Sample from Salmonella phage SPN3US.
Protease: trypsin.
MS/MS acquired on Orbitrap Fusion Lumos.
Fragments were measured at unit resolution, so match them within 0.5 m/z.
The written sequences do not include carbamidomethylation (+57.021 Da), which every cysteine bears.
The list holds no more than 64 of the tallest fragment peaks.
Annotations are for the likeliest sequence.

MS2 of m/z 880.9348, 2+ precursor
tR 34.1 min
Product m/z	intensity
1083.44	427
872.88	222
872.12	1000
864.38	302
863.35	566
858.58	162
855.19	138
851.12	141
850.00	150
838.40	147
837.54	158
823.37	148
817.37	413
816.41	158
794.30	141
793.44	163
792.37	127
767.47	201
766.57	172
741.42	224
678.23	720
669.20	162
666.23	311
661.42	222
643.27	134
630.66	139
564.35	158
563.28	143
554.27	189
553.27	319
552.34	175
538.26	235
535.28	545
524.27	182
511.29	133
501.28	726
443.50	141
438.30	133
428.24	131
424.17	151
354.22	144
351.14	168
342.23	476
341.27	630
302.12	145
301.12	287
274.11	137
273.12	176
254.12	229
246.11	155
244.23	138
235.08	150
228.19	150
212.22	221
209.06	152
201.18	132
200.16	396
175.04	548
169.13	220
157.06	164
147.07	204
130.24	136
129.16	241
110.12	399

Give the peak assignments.
y1 175.04; y2 246.11; y5 501.28; y8(2+) 438.30; y10 1083.44; b2 254.12; b5 563.28; b6 678.23; b12(2+) 666.23; y1-H2O 157.06; a5 535.28; parent-H2O(2+) 872.12; imm(H) 110.12

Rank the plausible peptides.
RPTAHDHACVDAALAR (0.99)

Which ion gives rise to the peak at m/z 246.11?
The ion y2 gives the peak at m/z 246.11; it corresponds to the last 2 residues (AR), charge 1+.

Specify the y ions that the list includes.
y1, y2, y5, y8 and y10.

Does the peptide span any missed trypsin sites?
No site was missed.

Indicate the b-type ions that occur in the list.
b2, b5, b6 and b12.